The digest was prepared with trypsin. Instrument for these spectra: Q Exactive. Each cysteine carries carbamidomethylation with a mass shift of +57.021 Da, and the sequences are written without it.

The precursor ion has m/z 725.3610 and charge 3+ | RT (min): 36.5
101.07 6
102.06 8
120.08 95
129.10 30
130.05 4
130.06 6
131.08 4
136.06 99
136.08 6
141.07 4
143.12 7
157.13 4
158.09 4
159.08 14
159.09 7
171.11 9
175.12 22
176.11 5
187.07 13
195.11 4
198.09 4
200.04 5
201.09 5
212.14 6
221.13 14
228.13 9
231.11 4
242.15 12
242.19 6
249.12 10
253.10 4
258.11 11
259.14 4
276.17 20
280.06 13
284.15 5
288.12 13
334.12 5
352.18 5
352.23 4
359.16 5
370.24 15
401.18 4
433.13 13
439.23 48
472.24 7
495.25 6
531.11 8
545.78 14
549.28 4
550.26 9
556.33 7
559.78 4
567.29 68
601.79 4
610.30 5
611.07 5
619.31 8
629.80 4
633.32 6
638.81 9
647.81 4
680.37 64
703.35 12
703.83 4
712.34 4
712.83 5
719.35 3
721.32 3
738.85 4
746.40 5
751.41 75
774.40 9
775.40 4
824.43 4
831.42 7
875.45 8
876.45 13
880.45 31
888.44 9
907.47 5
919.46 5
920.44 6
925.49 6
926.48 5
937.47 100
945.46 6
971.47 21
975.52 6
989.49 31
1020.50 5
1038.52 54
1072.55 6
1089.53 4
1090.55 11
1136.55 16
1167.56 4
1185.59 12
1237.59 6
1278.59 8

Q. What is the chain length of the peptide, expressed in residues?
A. It contains 19 residues.

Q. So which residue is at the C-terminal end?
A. Arginine (R)

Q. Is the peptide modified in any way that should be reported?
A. Yes. Mods: oxidation on M5.

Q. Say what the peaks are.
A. imm. Q = 101.07 | imm. E = 102.06 | imm. F = 120.08 | int(GT-CO) = 131.08 | imm. Y = 136.08 | int(GT-H2O) = 141.07 | y1-NH3 = 158.09 | int(GT) = 159.08 | imm. W = 159.09 | y1 = 175.12 | int(GE) = 187.07 | int(EA) = 201.09 | int(TF-CO) = 221.13 | int(TF-H2O) = 231.11 | int(LQ) = 242.15 | b2 = 242.19 | int(TF) = 249.12 | int(GEA) = 258.11 | y2-NH3 = 259.14 | y2 = 276.17 | y4++ = 284.15 | int(TGE) = 288.12 | int(WM[Oxidation]) = 334.12 | b5++ = 352.18 | b3-H2O = 352.23 | int(TGEA) = 359.16 | b3 = 370.24 | y3 = 439.23 | b9++ = 495.25 | y4-H2O = 549.28 | y4-NH3 = 550.26 | b4 = 556.33 | b10-H2O++ = 559.78 | y4 = 567.29 | b11-H2O++ = 610.30 | b11++ = 619.31 | b12-H2O++ = 638.81 | b12++ = 647.81 | y5 = 680.37 | b5 = 703.35 | b13-NH3++ = 703.83 | b13++ = 712.34 | b13++ 13C = 712.83 | prec-H2O+++ = 719.35 | b14-H2O++ = 738.85 | y6 = 751.41 | b6 = 774.40 | b8-CH4SO = 824.43 | b7 = 831.42 | y7 = 880.45 | b8 = 888.44 | y8-H2O = 919.46 | y8-NH3 = 920.44 | y8 = 937.47 | b9-H2O = 971.47 | b9 = 989.49 | y9 = 1038.52 | b10-CH4SO = 1072.55 | b10 = 1136.55 | y10 = 1185.59 | b11 = 1237.59

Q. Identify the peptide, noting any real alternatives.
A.
#1 KLQWM[Oxidation]AGGTFTGEALQYTR 0.99
Another precursor seems to contribute: VAGMDVELTVEER (2+), giving b2 = 171.11 | b3 = 228.13 | y5 = 633.32 | y6 = 746.40 | y7 = 875.45